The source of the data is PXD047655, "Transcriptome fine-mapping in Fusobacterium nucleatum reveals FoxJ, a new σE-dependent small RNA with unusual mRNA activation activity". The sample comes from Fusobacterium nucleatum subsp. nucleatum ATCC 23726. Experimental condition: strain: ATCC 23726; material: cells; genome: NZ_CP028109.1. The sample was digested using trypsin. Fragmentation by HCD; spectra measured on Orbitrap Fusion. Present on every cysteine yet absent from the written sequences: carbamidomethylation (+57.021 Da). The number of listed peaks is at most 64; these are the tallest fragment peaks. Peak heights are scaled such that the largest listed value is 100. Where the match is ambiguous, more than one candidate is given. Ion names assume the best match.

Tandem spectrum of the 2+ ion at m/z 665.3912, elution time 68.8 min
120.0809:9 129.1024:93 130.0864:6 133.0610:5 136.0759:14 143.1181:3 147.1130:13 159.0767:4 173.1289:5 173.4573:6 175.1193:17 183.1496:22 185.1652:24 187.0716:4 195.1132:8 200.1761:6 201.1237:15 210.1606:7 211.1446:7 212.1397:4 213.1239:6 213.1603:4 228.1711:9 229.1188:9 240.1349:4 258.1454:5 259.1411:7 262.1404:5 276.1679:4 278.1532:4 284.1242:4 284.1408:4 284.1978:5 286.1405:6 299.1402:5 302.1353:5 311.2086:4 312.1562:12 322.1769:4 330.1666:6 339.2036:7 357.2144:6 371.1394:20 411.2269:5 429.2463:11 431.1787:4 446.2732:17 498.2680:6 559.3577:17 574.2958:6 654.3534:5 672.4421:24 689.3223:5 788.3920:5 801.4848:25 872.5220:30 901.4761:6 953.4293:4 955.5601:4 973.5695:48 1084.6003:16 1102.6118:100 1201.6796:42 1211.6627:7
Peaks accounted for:
mz,ion
175.12,y1 +R
276.17,y2 +T
446.27,y4 +GI
559.36,y5 +L
672.44,y6 +I
801.48,y7 +E
872.52,y8 +A
973.57,y9 +T
1102.61,y10 +E
1201.68,y11 +V
228.17,b2 +KV
357.21,b3 +E
259.14,y2-NH3
429.25,y4-NH3
955.56,y9-H2O
1084.60,y10-H2O
210.16,b2-H2O
211.14,b2-NH3
339.20,b3-H2O
200.18,a2
284.12,int(ETA-H2O)
284.20,int(ILG)
302.14,int(ETA)
431.18,int(ETAE)
Putative IDs:
1. KVETAEILGITR	firm, 99%
Molecular formula: C58H104N16O19 | Precursor error: +1.1 ppm | Intensity explained: 53% | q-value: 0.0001 | Source protein: DNA-binding transcriptional regulator NtrC (HMPREF0397_1031, D5RCU6) | Residues: 440-451 | Organism: Fusobacterium nucleatum | Measured neutral mass: 1328.768 Da
Looks chimeric with: DLTVIVDGGGQQK (2+, m/z 665.36): y1 147.11, b2 229.12, b3 330.17, y6 574.30, y7 689.32, y8 788.39, y9 901.48